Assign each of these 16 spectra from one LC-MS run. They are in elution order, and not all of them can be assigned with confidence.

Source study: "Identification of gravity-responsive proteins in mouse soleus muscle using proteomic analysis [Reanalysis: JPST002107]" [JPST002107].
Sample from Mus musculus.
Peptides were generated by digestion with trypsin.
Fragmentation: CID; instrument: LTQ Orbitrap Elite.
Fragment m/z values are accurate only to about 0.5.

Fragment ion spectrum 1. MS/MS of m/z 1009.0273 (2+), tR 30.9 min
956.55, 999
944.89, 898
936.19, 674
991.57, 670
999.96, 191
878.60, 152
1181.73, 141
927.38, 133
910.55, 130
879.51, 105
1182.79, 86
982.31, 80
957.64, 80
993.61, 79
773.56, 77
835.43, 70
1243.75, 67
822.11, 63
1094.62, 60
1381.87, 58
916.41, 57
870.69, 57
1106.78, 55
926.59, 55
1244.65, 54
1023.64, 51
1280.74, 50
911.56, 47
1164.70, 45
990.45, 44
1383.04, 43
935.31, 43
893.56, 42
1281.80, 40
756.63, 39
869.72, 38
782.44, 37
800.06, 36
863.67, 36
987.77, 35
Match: KGSSFQTVSALHRENLN(+0.98)K, probability 0.35; KGSSFQ(+0.98)TVSALHRENLNK, probability 0.30; KGSSFQTVSALHRENLNK via the M+1 peak, probability 0.15; KGSSFQTVSALHREN(+0.98)LNK, probability 0.05
Fragment ions (top candidate): 944.89 y17 2+, 936.19 b17 2+ or y17-H2O 2+, 999.96 precursor-H2O 2+, 878.60 b16 2+, 993.61 b10, 835.43 b8, 1243.75 b12, 1381.87 b13-H2O, 1106.78 b11, 1244.65 b12 isotope, 1164.70 y10-H2O, 1383.04 b13-H2O isotope, 893.56 y7-H2O

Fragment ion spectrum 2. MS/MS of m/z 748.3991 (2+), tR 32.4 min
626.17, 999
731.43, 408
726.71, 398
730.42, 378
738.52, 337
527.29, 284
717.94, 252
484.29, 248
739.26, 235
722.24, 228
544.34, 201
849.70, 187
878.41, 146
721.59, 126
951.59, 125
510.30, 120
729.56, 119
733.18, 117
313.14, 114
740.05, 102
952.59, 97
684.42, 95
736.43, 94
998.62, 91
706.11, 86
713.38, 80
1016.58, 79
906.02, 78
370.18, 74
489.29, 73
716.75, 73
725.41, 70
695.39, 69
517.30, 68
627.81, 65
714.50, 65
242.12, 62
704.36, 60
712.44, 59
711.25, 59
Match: KIAK(+57.02)DEGANAFFK, probability 0.25; another sequence or form, probability 0.75
Fragment ions: 626.17 y5, 739.26 precursor-H2O 2+, 313.14 b3, 684.42 y12 2+, 998.62 y9, 725.41 b6-NH3, 627.81 y11 2+, 242.12 b2

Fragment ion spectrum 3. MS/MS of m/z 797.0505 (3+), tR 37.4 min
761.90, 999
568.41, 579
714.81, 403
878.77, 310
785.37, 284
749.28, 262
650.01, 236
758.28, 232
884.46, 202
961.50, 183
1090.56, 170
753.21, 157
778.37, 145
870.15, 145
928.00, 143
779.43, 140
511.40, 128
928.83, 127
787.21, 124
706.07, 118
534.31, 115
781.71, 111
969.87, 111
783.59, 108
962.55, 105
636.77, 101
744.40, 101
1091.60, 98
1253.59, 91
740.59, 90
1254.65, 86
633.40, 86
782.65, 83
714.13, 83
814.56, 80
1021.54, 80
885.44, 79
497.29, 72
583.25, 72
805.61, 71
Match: RAPEEVSDHN(+0.98)YESIQVTSAQK, probability 0.55; RAPEEVSDHNYESIQVTSAQK via the M+1 peak, probability 0.35
Fragment ions (top candidate): 714.81 b12 2+, 878.77 b15 2+, 758.28 b13 2+, 884.46 b8, 961.50 y9, 1090.56 y10, 870.15 b15-H2O 2+, 511.40 b9 2+, 534.31 y5, 962.55 y9 isotope, 744.40 y7-NH3 or y13-H2O 2+, 1091.60 y10 isotope, 1253.59 y11, 1254.65 y11 isotope, 633.40 y6, 1021.54 b9, 885.44 b8 isotope, 583.25 b5

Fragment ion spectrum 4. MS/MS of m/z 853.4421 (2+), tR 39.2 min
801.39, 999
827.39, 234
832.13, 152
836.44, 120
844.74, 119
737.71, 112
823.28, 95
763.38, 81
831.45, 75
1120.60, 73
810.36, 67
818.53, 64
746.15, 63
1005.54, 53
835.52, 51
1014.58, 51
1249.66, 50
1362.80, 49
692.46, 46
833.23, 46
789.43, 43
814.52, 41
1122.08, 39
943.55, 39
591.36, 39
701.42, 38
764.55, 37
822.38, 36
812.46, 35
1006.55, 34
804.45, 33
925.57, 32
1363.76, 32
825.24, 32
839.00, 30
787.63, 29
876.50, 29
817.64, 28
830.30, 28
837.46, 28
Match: SKQLEDELATMQK(+57.02)K, probability 0.50; SKQLEDELATM(+57.02)QKK, probability 0.20; another sequence or form, probability 0.30
The peaks do not settle the modification site.
Fragment ions (top candidate): 801.39 y13-H2O 2+, 844.74 precursor-H2O 2+, 763.38 y6, 1120.60 y9, 1005.54 y8, 1014.58 b9, 1249.66 y10, 1362.80 y11, 692.46 y5, 943.55 b8, 591.36 y4, 701.42 b6, 764.55 y6 isotope, 812.46 b7-H2O, 1006.55 y8 isotope, 925.57 b8-H2O, 1363.76 y11 isotope, 876.50 y7, 830.30 b7

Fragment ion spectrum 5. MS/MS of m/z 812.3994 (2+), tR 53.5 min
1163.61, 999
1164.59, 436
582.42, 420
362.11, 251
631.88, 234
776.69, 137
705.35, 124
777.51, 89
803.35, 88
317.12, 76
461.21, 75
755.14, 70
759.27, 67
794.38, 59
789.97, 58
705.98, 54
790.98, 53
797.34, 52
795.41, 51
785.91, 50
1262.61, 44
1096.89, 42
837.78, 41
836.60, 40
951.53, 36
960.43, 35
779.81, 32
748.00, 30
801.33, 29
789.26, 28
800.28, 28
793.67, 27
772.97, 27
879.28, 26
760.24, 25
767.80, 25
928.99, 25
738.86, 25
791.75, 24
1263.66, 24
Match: DVFVPDDK(+57.02)EEFVK, probability 0.40; DVFVPDDKE(+57.02)EFVK, probability 0.10; DVFVPDDKEE(+57.02)FVK, probability 0.10; DVFVPDD(+57.02)KEEFVK, probability 0.05; another sequence or form, probability 0.35
The peaks do not settle the modification site.
Fragment ions (top candidate): 1163.61 y9, 1164.59 y9 isotope, 582.42 y9 2+, 362.11 b3, 631.88 y10 2+, 705.35 y11 2+, 803.35 precursor-H2O 2+, 461.21 b4, 755.14 y12 2+, 1262.61 y10, 836.60 y6, 951.53 y7, 1263.66 y10 isotope

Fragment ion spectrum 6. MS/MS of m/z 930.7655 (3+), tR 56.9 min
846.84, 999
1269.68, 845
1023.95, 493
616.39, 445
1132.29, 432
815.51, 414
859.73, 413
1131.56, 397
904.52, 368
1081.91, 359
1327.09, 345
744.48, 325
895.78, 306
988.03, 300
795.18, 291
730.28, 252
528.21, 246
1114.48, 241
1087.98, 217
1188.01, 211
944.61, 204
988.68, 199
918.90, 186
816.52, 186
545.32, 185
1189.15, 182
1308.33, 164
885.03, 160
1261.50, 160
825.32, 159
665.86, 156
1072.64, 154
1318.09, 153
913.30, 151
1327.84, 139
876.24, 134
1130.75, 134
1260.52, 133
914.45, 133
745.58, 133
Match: HDC(+57.02)DLLREQ(+0.98)YEEEQEAKAELQR, probability 0.60; HDC(+57.02)DLLREQYEEEQEAKAELQR via the M+1 peak, probability 0.15; another sequence or form, probability 0.25
Fragment ions (top candidate): 846.84 y20 3+, 1269.68 y20 2+, 1023.95 b16 2+, 616.39 y5, 1132.29 y18 2+, 815.51 y7, 859.73 b13 2+, 1327.09 y21 2+, 744.48 y6, 795.18 b12 2+, 730.28 y12 2+, 528.21 b4, 1114.48 b18-H2O 2+, 1087.98 b17 2+, 1188.01 b19 2+, 944.61 y8, 988.68 b15 2+, 816.52 y7 isotope, 545.32 y4, 665.86 y11 2+, 1072.64 y9, 745.58 y6 isotope

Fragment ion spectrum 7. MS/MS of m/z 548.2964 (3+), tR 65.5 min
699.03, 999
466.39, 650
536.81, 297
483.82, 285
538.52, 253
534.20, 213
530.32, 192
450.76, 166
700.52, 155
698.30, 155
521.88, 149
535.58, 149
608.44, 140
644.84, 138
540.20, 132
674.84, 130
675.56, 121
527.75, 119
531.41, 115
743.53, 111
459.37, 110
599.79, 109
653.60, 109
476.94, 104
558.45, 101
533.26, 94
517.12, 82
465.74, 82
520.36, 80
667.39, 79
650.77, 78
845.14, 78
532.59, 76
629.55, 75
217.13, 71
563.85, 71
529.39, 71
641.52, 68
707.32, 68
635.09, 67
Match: (+57.02)-GQTVEQVTNAVGALAK, probability 0.35; another sequence or form, probability 0.65
Fragment ions: 536.81 y11 2+, 450.76 b8 2+, 700.52 b6, 743.53 y8, 459.37 y5, 558.45 y6, 650.77 y13 2+, 629.55 y7, 641.52 y13-H2O 2+

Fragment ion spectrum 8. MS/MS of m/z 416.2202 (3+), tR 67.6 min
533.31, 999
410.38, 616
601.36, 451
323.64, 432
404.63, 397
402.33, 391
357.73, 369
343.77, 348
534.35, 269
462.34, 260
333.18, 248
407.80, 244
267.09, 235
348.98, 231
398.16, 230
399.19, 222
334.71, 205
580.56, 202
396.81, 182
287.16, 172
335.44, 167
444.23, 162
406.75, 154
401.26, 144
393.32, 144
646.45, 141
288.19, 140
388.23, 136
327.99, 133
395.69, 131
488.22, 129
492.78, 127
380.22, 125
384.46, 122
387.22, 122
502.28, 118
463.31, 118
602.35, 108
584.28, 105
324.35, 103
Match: GGNKMIIEE(+57.02)AK, probability 0.25; GGNKMIIEEAK(+57.02), probability 0.10; another sequence or form, probability 0.65
The peaks do not settle the modification site.
Fragment ions (top candidate): 533.31 y4, 410.38 precursor-H2O 3+, 601.36 b6, 323.64 y5 2+, 357.73 b7 2+, 534.35 y4 isotope, 646.45 y5, 488.22 b5, 380.22 y6 2+, 602.35 b6 isotope

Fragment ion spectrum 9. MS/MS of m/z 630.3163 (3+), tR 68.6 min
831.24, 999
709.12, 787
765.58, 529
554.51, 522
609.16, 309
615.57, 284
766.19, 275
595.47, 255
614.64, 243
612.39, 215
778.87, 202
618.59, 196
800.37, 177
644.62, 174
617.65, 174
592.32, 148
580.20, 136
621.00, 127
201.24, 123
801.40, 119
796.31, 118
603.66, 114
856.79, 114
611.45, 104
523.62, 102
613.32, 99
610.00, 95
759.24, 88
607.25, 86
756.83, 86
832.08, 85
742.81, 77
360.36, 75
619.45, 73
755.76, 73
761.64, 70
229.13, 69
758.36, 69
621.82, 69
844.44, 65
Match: DIMIEELSHFSNR(+14.02)GAR, probability 0.30; another sequence or form, probability 0.70
Fragment ions: 831.24 y14 2+, 709.12 y12 2+ or b12 2+, 765.58 y13 2+, 554.51 y14 3+, 644.62 y11 2+, 592.32 y15 3+, 580.20 y10 2+, 201.24 a2, 523.62 y9 2+, 360.36 b3, 229.13 b2, 844.44 b7

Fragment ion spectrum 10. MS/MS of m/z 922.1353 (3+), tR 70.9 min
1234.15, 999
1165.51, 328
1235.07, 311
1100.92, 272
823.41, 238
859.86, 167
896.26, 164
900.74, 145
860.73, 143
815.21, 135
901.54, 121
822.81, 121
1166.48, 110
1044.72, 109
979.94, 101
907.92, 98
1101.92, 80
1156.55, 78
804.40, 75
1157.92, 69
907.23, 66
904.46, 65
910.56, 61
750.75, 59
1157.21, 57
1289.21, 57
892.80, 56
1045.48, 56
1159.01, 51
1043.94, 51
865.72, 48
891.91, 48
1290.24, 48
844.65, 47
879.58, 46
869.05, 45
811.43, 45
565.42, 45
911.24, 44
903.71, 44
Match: (+57.02)-IQHELEEAEERADIAESQVNKLR, probability 0.30; (+57.02)-LQHELEEAEERADIAESQVNKLR, probability 0.30; IQH(+57.02)ELEEAEERADIAESQVNKLR, probability 0.10; another sequence or form, probability 0.30
Fragment ions (top candidate): 1165.51 y20 2+, 1100.92 y19 2+, 815.21 y14 2+, 822.81 y21 3+, 1044.72 y9, 979.94 y17 2+, 804.40 b13 2+, 1157.92 y10, 750.75 y13 2+, 1159.01 y10 isotope, 844.65 y7, 879.58 y15 2+, 565.42 b4

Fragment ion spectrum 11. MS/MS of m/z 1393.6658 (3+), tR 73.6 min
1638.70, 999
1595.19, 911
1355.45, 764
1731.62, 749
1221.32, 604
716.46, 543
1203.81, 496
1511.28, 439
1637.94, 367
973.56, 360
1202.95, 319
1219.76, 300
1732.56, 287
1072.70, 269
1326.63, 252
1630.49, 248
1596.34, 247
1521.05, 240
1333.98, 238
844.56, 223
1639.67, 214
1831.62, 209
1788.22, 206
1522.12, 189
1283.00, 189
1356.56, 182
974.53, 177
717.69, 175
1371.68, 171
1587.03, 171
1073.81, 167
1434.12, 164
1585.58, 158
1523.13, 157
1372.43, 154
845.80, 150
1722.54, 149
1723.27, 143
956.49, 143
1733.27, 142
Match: DSEWSLGESPAGGEEQDKQN(+0.98)ANSQLSTLFVEKPQTGSVK, probability 0.25; DSEWSLGESPAGGEEQDKQNAN(+0.98)SQLSTLFVEKPQTGSVK, probability 0.20; DSEWSLGESPAGGEEQDKQ(+0.98)NANSQLSTLFVEKPQTGSVK, probability 0.10; DSEWSLGESPAGGEEQDKQNANSQ(+0.98)LSTLFVEKPQTGSVK, probability 0.10; another sequence or form, probability 0.35
The peaks do not settle the modification site.
Fragment ions (top candidate): 1638.70 y31 2+, 1595.19 y30 2+, 1355.45 y38 3+, 1731.62 y33 2+, 1221.32 y35 3+, 716.46 y7, 973.56 y9, 1202.95 y22 2+, 1219.76 y11, 1072.70 y10, 1326.63 y37 3+, 1521.05 y14, 844.56 y8, 1831.62 y35 2+, 1788.22 y34 2+, 1522.12 y14 isotope, 1283.00 b36 3+, 974.53 y9 isotope, 1722.54 y33-H2O 2+, 956.49 y9-NH3

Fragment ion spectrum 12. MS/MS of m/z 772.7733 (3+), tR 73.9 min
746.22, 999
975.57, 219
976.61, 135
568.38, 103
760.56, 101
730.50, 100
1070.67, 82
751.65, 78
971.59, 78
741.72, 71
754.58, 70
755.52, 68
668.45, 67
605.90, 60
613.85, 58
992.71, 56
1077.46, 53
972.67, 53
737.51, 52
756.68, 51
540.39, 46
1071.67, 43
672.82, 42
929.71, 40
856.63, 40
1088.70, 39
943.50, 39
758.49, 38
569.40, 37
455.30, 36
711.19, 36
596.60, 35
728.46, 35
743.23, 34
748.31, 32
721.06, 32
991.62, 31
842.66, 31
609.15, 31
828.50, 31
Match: TRPEALKFTSIVDTPEVVLAK via the M+2 peak, probability 0.90
Fragment ions: 1070.67 y10, 971.59 y9, 668.45 b6, 992.71 b18 2+, 972.67 y9 isotope, 737.51 y7-H2O, 1071.67 y10 isotope, 856.63 y8, 943.50 b8

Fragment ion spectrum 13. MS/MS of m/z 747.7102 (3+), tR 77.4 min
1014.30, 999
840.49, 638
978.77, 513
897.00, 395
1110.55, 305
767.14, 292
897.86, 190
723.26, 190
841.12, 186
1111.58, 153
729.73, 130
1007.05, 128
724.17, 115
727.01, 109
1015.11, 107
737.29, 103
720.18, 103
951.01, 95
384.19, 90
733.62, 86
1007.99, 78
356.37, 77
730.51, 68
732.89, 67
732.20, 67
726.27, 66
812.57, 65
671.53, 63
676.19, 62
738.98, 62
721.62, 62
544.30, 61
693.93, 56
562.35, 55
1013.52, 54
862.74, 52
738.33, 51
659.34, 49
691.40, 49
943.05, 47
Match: TLAYLFSGAAAAAEAESGGGGGK(+57.02)K, probability 0.20; TLAYLFSGAAAAAE(+57.02)AESGGGGGKK, probability 0.05; TLAYLFSGAAAAAEAE(+57.02)SGGGGGKK, probability 0.05; another sequence or form, probability 0.70
The peaks do not settle the modification site.
Fragment ions (top candidate): 1014.30 y22 2+, 840.49 y19 2+, 978.77 y21 2+, 897.00 y20 2+, 767.14 y18 2+, 723.26 y17 2+, 562.35 b5, 659.34 y15 2+, 691.40 b6-H2O

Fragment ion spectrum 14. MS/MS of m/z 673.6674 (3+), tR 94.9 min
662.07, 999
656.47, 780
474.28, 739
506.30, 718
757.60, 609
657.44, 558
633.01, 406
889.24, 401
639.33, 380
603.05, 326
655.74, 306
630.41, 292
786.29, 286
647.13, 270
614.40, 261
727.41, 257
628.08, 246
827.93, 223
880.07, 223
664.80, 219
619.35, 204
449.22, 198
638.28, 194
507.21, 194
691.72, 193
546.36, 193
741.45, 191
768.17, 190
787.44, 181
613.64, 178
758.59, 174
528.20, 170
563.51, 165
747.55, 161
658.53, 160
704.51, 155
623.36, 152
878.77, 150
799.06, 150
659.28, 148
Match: unassigned

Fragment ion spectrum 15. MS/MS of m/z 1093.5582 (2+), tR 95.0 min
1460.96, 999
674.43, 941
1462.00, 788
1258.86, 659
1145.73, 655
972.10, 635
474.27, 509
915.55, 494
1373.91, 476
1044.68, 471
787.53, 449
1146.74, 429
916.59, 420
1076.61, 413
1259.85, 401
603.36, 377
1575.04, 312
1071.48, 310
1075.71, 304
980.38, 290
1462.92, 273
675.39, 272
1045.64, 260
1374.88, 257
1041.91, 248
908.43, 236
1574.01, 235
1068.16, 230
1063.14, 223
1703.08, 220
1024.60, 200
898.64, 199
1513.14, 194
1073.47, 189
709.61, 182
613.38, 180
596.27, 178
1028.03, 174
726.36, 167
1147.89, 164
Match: NLQQEISDLTEQIAEGGK(+57.02)R, probability 0.70; another sequence or form, probability 0.30
Fragment ions: 1460.96 y13, 674.43 y6, 1462.00 y13 isotope, 1258.86 y11, 1145.73 y10, 474.27 y4, 915.55 y8, 1373.91 y12, 1044.68 y9, 787.53 y7, 1146.74 y10 isotope, 1259.85 y11 isotope, 603.36 y5, 980.38 y17 2+, 675.39 y6 isotope, 1045.64 y9 isotope, 1374.88 y12 isotope, 1574.01 y14, 1703.08 y15, 1024.60 b9-NH3, 898.64 y8-NH3, 709.61 b6-NH3, 613.38 b5, 596.27 b5-NH3, 726.36 b6

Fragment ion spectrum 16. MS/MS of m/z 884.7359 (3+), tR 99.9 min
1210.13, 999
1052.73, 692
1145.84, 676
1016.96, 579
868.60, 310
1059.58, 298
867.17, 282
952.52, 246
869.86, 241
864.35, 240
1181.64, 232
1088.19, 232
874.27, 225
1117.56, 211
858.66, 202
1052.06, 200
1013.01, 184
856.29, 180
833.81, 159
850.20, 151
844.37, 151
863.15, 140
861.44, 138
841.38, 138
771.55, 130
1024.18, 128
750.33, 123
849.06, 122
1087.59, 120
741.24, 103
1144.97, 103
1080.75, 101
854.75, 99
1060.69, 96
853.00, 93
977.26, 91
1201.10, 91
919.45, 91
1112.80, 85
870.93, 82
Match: AYEDAAEEFH(+57.02)PYIPFFATFDSK, probability 0.20; AYEDAAEE(+57.02)FHPYIPFFATFDSK, probability 0.10; AYEDAAE(+57.02)EFHPYIPFFATFDSK, probability 0.05; another sequence or form, probability 0.65
The peaks do not settle the modification site.
Fragment ions (top candidate): 1016.96 y16 2+, 1059.58 y9, 1052.06 y17 2+, 750.33 b7, 1087.59 y18 2+, 1144.97 y19 2+, 1060.69 y9 isotope, 919.45 b15 2+